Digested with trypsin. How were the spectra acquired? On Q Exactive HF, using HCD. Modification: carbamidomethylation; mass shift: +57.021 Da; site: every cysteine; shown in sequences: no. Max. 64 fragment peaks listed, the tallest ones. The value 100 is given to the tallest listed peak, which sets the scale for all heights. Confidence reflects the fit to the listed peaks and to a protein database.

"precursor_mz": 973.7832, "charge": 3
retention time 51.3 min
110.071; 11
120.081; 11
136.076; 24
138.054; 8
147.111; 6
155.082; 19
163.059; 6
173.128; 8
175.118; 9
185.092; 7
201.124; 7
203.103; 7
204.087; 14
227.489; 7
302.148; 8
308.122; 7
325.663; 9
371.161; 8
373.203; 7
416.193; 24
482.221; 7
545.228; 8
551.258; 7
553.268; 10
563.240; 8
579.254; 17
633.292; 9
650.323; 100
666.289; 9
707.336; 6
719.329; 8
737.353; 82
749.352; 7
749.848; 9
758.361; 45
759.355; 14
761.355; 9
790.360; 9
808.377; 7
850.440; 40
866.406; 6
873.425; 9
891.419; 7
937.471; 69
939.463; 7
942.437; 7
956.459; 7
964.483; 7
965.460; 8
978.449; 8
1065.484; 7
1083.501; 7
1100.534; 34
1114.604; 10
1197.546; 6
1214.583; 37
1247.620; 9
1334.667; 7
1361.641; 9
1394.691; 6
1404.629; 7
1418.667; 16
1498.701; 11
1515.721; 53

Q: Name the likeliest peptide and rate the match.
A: TTSGYAGGLTSSYGTPGFNYSLSPGSFSR [high]

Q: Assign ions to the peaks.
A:
175.118 y1
553.268 y5
650.323 y6
325.663 y6++
737.353 y7
850.440 y8
937.471 y9
1100.534 y10
1214.583 y11
1361.641 y12
1418.667 y13
1515.721 y14
758.361 y14++
203.103 b2
808.377 b9
1083.501 b12
1404.629 b15
633.292 y6-NH3
1197.546 y11-NH3
1498.701 y14-NH3
749.352 y14-H2O++
749.848 y14-NH3++
185.092 b2-H2O
563.240 b6-H2O
790.360 b9-H2O
891.419 b10-H2O
978.449 b11-H2O
1065.484 b12-H2O
155.082 int PG
173.128 int SL-CO
201.124 int SL
302.148 int PGF
308.122 int SGY
416.193 int PGFN
579.254 int PGFNY
666.289 int PGFNYS
120.081 imm F
136.076 imm Y

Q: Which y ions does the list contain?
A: y1, y5, y6, y7, y8, y9, y10, y11, y12, y13 and y14.

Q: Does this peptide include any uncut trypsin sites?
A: No.